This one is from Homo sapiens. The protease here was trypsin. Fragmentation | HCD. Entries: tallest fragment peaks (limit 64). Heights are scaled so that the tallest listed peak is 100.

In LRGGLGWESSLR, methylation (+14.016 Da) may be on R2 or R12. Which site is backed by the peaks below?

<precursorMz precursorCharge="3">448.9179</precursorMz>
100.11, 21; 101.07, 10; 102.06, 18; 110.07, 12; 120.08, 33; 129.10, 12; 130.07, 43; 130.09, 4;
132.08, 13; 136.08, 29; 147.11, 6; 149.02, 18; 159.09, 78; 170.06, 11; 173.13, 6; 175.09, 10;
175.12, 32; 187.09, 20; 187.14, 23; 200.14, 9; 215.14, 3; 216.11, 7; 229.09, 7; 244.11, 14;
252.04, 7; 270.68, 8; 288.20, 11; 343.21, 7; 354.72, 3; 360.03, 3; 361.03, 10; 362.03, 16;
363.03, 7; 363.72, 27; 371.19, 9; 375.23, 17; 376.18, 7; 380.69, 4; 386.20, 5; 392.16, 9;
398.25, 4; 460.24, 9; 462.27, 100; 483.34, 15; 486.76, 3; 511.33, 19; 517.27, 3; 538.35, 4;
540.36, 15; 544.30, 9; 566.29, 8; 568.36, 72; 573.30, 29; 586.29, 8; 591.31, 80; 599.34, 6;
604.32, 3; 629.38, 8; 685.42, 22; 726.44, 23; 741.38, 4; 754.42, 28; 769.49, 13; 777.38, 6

Agreement with y4 at 462.27, b6 at 568.36 and y5 at 591.31 is found for R2 but not for R12. The peptide is LR(+14.02)GGLGWESSLR, with the modification on R2.

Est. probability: 0.99
Fragment matches: imm. E at 102.06, imm. W at 159.09, y1 at 175.12, int(GW-CO) at 216.11, int(GW) at 244.11, y2 at 288.20, y3 at 375.23, y6-NH3^2 at 380.69, b4 at 398.25, y4 at 462.27, a5 at 483.34, b5 at 511.33, a6 at 540.36, b6 at 568.36, y5-H2O at 573.30, y5 at 591.31, a7 at 726.44, b7 at 754.42, y6 at 777.38